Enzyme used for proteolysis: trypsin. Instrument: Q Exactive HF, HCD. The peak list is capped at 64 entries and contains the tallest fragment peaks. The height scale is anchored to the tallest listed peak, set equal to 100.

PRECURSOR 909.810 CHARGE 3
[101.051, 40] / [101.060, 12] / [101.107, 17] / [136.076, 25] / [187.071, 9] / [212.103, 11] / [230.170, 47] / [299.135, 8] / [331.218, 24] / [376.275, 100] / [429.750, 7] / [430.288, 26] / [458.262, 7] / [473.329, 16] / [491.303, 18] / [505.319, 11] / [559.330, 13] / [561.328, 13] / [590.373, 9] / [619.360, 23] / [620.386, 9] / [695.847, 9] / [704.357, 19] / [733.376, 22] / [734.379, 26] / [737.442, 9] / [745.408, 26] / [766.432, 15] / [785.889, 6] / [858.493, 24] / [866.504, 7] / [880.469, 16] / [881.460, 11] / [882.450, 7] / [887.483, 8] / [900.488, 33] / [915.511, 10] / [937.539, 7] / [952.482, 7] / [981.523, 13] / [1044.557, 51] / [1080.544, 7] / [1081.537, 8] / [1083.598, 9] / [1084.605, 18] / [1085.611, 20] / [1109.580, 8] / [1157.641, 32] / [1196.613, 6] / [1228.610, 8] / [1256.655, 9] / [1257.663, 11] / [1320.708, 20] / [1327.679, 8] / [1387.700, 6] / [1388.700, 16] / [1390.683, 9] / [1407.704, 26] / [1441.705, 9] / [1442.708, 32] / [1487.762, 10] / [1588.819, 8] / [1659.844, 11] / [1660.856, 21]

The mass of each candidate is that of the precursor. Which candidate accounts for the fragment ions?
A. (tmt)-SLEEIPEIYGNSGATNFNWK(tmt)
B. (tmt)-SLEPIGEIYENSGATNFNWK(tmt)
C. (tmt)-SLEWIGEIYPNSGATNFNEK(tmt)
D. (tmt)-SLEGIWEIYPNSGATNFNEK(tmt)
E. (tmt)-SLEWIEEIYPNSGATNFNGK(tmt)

Best fit: C
Number of matched b and y ions: 4 for A, 4 for B, 19 for C, 17 for D and 5 for E.

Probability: 99%
Explained peaks: immonium Y at 136.076; int. GE at 187.071; int. PN at 212.103; cleaved tag at 230.170; int. PNS at 299.135; y1 at 376.275; b2 at 430.288; y2 at 505.319; b3 at 559.330; y3 at 619.360; y11-17^2 at 695.847; y11^2 at 704.357; b4 at 745.408; y4 at 766.432; y12^2 at 785.889; b5 at 858.493; y5 at 880.469; b6 at 915.511; y6 at 981.523; b7 at 1044.557; y8 at 1109.580; b8 at 1157.641; y9 at 1196.613; b9 at 1320.708; y11-17 at 1390.683; y11 at 1407.704
Likely also present: (tmt)-TVMGDFAQFVDK(tmt) (2+, m/z 908.49): y2 at 491.303; b3 at 561.328; y3 at 590.373; b5 at 733.376; y4 at 737.442; y7 at 1083.598